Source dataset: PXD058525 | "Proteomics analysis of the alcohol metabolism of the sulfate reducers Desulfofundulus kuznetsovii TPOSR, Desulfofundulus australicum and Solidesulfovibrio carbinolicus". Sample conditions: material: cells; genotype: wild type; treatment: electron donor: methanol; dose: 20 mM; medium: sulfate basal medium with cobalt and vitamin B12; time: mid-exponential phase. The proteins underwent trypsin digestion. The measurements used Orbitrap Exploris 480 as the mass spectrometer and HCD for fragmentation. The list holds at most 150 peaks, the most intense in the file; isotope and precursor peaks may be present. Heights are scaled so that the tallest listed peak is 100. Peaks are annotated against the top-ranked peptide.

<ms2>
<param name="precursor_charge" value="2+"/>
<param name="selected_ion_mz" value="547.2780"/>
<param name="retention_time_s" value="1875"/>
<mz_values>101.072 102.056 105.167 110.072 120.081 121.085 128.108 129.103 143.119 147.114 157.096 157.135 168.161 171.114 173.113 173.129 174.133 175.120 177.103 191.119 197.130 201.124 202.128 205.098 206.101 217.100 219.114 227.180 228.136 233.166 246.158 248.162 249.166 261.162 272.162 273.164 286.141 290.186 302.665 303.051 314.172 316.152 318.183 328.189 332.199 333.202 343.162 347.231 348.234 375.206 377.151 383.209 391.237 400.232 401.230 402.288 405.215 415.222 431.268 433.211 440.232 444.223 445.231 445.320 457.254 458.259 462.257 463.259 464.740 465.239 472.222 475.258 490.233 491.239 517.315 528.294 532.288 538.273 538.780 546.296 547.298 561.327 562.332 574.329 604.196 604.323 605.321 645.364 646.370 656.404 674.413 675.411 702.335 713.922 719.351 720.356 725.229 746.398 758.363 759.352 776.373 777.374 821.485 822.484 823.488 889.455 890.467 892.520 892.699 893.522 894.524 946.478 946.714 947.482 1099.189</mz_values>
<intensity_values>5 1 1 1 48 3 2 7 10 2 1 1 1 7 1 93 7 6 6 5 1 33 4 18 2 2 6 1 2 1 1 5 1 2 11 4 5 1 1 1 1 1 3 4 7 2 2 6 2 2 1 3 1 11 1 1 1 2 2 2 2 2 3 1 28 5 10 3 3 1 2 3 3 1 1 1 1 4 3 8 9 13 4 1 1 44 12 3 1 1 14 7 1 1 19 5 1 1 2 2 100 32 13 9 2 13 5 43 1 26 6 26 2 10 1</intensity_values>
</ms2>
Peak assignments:
mz,ion
120.081,Imm-F
121.085,Imm-F M+1
143.119,int GI-CO
171.114,int GI
175.120,y1
177.103,a2
205.098,b2
206.101,b2 M+1
228.136,int GIG
246.158,y2
286.141,int IGD
290.186,a3
302.665,y6++
318.183,b3
343.162,int GIGD
375.206,b4
377.151,int GDFG
383.209,y4-NH3
400.232,y4
433.211,int IGDF
440.232,y5-NH3
445.231,y9++
457.254,y5
458.259,y5 M+1
464.740,y10-H2O++
465.239,y10-H2O++ M+1
472.222,b5-H2O
490.233,b5
491.239,b5 M+1
538.273,parent-H2O++
538.780,parent-H2O++ M+1
604.323,y6
605.321,y6 M+1
719.351,y7
720.356,y7 M+1
758.363,y8-H2O
759.352,y8-NH3
776.373,y8
777.374,y8 M+1
889.455,y9
946.478,y10
947.482,y10 M+1
ID: FGIGDFGPGAR
Confidence in the match: 0.99
Other possibilities: n/a
Modified residues: none | Mass error: +5.7 ppm | Cleavages seen: 9 of 10 | Source protein: 4-alpha-glucanotransferase (malQ, A0A4P6HLQ4) | Residues: 19-29 | Neutral mass: 1092.541 Da | Residues whose order the peaks leave open: P8-G9
Further peaks fit a co-eluting peptide: TVAFIVDVTK, 2+, precursor 546.82. Ions: y1 147.114, b2 201.124, y2 248.162, b3 272.162, y3 347.231, y4 462.257, y5 561.327, y6 674.413, y7 821.485, y8 892.520